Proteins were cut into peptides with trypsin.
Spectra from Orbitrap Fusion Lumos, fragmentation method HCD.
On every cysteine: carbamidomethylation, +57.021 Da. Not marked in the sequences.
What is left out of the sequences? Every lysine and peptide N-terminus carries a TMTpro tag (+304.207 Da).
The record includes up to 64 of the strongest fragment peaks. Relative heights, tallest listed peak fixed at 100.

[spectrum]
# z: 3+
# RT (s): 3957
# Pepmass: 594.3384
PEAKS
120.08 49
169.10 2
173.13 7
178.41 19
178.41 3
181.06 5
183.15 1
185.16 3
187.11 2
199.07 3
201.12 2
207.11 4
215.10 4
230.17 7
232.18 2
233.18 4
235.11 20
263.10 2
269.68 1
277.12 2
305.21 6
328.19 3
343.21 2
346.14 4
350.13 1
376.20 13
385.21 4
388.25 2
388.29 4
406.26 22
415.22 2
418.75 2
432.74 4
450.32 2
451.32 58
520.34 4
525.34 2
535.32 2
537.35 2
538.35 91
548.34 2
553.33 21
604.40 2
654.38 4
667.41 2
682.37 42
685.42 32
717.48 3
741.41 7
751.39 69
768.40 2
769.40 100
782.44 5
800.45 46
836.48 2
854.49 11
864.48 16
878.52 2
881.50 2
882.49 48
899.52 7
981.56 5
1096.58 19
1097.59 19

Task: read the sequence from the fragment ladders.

Precursor: m/z 594.3384; charge: 3+; neutral mass: 1779.993 Da.

y ladder, starting at 19.018 for water plus a proton, read from the C-terminus:
y1 451.32: +432.30 = K(+304.21)
y2 538.35: +87.03 = S
y3 685.42: +147.07 = F
y4 800.45: +115.03 = D
y5 899.52: +99.07 = V
The last y ion falls 881.48 short of MH+, which corresponds to an unread stretch

b ladder from the N-terminus, baseline proton = 1.007:
b1 406.26: +405.25 = T with the terminal +304.21
b2 553.33: +147.07 = F
b3 682.37: +129.04 = E
b4 769.40: +87.03 = S
b5 882.49: +113.09 = L/I
b6 981.56: +99.07 = V
b7 1096.58: +115.02 = D
The whole peptide (MH+ - H2O) lies 666.41 above the last b ion, matching an unread stretch

Answer: the peptide is TFESLVDFSK, with calculated mass 1779.990 Da. The mass differences alone cannot distinguish L from I.

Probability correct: 99%
Ions assigned: {"y1": 451.32, "y2": 538.35, "y2²⁺": 269.68, "y3": 685.42, "y3²⁺": 343.21, "y4": 800.45, "y5": 899.52, "b1": 406.26, "b2": 553.33, "b3": 682.37, "b4": 769.40, "b5": 882.49, "b6": 981.56, "b7": 1096.58, "y2-H2O": 520.34, "y3-H2O": 667.41, "y4-H2O": 782.44, "y5-H2O": 881.50, "b2-H2O": 535.32, "b4-H2O": 751.39, "b5-H2O": 864.48, "a2": 525.34, "a3": 654.38, "a4": 741.41, "a5": 854.49, "internal SL-CO": 173.13, "internal VD-CO": 187.11, "internal SL": 201.12, "internal FS-CO": 207.11, "internal VD": 215.10, "internal FS": 235.11, "internal DF": 263.10, "internal FE": 277.12, "internal LVD": 328.19, "internal DFS": 350.13, "internal SLVD": 415.22, "immonium F": 120.08, "whole tag": 305.21, "b7 M+1": 1097.59}